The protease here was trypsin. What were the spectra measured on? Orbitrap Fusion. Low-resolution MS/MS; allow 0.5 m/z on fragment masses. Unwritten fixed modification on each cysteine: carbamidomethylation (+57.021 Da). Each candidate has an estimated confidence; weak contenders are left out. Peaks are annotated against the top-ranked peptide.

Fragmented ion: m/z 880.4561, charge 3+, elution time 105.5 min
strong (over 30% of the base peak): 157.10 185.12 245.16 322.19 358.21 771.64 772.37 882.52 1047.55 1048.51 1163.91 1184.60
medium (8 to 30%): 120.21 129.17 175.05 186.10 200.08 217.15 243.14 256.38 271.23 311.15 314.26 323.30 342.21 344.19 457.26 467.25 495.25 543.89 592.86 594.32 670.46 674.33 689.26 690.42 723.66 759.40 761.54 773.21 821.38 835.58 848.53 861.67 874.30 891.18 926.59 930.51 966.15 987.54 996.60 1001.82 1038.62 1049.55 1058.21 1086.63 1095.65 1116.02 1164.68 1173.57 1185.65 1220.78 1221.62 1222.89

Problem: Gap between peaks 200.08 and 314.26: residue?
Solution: The spacing of 114.18 matches asparagine (N), whose residue mass is 114.04.

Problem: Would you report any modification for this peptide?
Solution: No, nothing to report.

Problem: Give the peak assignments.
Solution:
y1 +R: 175.05
y6: 761.54
y8^2+ +LD: 495.25
y13^2+: 759.40
y17^2+: 930.51
y18^2+ +A: 966.15
y19^2+ +A: 1001.82
y20^2+ +L: 1058.21
y22^2+ +PN: 1163.91
y23^2+ +N: 1220.78
b2 +AQ: 200.08
b3 +N: 314.26
b18^2+: 882.52
y1-H2O: 157.10
b15-H2O^2+: 674.33

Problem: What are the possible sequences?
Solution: {"AQNPNLAALSAAGVSVWLDDLSRDR": "99%"}

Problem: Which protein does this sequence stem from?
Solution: Transaldolase (tal, A0QWX9), residues 2 to 26.

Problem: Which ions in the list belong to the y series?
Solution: y1, y6, y8, y13, y17, y18, y19, y20, y22 and y23.

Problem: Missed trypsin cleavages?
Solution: 1 left uncut: after R23.

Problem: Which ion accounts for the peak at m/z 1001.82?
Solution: It is y19^2+ at m/z 1001.82: the last 19 residues (AALSAAGVSVWLDDLSRDR), charge 2+.